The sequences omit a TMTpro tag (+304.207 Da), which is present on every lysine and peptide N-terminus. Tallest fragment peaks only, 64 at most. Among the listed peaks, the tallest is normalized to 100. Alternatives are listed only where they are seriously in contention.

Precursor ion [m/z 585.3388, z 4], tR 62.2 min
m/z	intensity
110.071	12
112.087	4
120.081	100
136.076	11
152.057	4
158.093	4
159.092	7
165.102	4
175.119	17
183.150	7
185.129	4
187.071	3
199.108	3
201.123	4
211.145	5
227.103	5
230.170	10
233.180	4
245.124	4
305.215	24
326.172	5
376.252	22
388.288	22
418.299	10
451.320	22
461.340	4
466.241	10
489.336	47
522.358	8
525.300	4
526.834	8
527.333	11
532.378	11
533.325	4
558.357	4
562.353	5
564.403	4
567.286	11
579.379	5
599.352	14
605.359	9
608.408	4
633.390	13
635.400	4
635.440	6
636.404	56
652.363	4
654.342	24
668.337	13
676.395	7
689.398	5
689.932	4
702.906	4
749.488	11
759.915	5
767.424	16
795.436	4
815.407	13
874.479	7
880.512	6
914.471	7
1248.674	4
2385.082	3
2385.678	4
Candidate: AIFLADGKVFTTGFSR
Probability correct: 0.99
Could also be: none close
PTMs: only the fixed ones; Chemical formula: C97[13C]14H174N22[15N]4O28; Theoretical neutral mass: 2337.3342 Da; Precursor mass error: -3.5 ppm; Bonds covered: 11 of 15; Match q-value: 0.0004; Taxon: Homo sapiens; Measured neutral mass: 2337.326 Da; Order taken from the database: D6-K8, G13-S15
Labelled peaks: 112.09 Imm-R-NH3; 120.08 Imm-F; 158.09 y1-NH3; 175.12 y1; 185.13 internal-LA; 187.07 internal-AD; 245.12 y2-NH3; 305.22 whole tag; 376.25 b1; 461.34 a2; 466.24 y4; 489.34 b2; 532.38 internal-KV; 567.29 y5; 605.36 internal-DGK; 608.41 a3; 636.40 b3; 668.34 y6; 676.40 internal-ADGK; 749.49 b4; 759.92 y11++; 795.44 y12++; 815.41 y7; 914.47 y8

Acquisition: Sample source (organism): Homo sapiens. Experimental condition: strain: LNCaP; material: nuclear lysate. Digest: trypsin. For these measurements the instrument was Orbitrap Exploris 480 and fragmentation was done by HCD.